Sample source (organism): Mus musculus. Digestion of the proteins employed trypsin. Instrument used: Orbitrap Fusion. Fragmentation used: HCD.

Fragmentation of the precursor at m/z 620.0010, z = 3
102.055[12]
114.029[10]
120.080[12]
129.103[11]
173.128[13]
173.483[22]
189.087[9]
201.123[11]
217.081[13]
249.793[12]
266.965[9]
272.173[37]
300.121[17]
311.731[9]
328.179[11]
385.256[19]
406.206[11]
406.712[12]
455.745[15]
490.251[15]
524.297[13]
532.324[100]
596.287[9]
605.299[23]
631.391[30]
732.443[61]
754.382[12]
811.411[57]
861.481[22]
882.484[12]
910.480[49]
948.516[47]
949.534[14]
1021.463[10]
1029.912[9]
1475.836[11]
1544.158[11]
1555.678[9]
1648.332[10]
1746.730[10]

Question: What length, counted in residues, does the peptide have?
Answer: It has 17 residues.

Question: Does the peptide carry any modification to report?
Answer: None.

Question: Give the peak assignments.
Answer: 272.173 y2 +PR; 385.256 y3 +L; 532.324 y4 +F; 631.391 y5 +V; 732.443 y6 +T; 861.481 y7 +E; 948.516 y8 +S; 328.179 b3 +NGR; 524.297 b5 +PV; 754.382 b7 +TE; 811.411 b8 +G; 406.206 b8^2; 910.480 b9 +V; 455.745 b9^2; 490.251 b10-18^2; 605.299 b12-18^2; 882.484 a9; 173.128 internal VT-28; 189.087 internal SE-28; 201.123 internal VT; 217.081 internal SE; 102.055 imm E; 120.080 imm F

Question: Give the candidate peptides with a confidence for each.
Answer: {"NGRPVTEGVSETVFLPR": 0.99}

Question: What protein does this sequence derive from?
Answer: H-2 class II histocompatibility antigen, E-D alpha chain (H2-Ea, P01904), residues 149 to 165; the same sequence is also encoded elsewhere (other genes: 1).

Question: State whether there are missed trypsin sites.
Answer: No site was missed.